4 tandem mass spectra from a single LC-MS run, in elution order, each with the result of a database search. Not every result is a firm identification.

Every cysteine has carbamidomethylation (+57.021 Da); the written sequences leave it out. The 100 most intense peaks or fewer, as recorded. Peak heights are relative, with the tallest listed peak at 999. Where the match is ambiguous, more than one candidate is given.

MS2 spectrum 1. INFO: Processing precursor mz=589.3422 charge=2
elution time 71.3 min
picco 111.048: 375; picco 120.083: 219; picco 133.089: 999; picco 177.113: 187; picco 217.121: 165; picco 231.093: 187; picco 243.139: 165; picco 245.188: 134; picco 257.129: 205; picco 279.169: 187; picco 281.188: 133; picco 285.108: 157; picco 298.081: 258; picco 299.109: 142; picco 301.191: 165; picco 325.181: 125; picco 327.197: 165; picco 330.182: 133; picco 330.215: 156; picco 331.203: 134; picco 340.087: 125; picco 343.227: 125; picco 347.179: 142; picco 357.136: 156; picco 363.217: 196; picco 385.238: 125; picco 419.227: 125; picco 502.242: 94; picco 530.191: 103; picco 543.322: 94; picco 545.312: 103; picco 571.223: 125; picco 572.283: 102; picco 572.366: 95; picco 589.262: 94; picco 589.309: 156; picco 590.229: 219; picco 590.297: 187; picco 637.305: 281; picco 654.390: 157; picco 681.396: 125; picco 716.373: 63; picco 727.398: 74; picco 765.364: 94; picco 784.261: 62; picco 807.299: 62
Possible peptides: unassigned

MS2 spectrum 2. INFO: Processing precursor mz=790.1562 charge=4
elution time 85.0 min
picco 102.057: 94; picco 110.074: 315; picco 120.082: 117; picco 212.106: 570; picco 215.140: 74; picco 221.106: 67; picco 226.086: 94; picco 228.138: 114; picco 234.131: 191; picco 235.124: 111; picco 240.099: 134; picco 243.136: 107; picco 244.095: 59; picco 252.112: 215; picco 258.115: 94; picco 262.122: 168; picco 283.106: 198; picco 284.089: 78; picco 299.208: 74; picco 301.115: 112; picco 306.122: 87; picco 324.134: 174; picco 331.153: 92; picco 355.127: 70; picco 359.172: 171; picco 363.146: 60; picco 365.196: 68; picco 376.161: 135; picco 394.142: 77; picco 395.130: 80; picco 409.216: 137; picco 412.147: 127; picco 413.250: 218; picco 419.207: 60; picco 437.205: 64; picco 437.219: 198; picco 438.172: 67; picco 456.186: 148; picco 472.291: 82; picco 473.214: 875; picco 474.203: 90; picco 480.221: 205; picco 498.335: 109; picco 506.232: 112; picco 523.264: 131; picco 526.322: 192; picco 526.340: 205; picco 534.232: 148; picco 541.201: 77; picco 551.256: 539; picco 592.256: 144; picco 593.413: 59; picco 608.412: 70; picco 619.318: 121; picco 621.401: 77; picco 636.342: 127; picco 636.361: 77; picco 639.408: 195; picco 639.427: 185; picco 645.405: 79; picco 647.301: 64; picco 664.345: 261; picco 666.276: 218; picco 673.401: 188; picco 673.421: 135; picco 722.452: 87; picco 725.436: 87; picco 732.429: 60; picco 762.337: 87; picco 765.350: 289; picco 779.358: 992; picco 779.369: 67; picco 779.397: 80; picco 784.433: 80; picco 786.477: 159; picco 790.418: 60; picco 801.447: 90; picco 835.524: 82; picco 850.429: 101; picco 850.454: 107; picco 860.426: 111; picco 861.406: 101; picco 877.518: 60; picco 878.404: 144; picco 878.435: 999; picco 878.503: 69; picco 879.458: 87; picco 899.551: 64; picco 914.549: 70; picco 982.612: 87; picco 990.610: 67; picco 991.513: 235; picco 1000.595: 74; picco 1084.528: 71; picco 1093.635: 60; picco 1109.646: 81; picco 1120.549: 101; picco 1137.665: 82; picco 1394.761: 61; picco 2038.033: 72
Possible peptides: unassigned

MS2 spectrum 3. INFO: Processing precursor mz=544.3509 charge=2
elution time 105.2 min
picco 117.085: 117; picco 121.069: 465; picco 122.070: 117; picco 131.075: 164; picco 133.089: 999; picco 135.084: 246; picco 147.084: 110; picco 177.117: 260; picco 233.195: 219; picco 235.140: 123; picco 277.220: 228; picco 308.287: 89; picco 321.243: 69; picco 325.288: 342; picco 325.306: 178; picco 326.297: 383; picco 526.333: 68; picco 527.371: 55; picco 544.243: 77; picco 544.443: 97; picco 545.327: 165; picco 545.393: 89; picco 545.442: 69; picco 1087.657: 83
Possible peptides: no peptide assigned

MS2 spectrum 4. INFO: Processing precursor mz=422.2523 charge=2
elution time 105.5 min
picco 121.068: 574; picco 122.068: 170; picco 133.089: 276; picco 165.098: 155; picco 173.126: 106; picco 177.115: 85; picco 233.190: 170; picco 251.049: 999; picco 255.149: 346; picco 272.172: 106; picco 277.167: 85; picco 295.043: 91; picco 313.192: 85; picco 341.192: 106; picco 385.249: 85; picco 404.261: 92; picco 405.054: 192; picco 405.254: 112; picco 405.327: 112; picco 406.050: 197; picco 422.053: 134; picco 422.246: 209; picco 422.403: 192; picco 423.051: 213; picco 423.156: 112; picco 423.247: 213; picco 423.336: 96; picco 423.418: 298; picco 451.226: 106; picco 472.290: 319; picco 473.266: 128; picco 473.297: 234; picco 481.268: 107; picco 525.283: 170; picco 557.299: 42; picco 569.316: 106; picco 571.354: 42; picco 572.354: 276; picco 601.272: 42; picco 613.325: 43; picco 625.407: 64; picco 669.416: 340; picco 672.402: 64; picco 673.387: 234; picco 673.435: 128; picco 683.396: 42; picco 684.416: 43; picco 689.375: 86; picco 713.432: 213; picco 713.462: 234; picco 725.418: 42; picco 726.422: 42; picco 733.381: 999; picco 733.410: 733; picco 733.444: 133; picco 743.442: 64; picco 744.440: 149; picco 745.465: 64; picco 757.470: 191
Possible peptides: none found

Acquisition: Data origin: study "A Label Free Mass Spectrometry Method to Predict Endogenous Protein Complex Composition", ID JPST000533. The origin of the sample is Arabidopsis thaliana. Proteolysis: trypsin.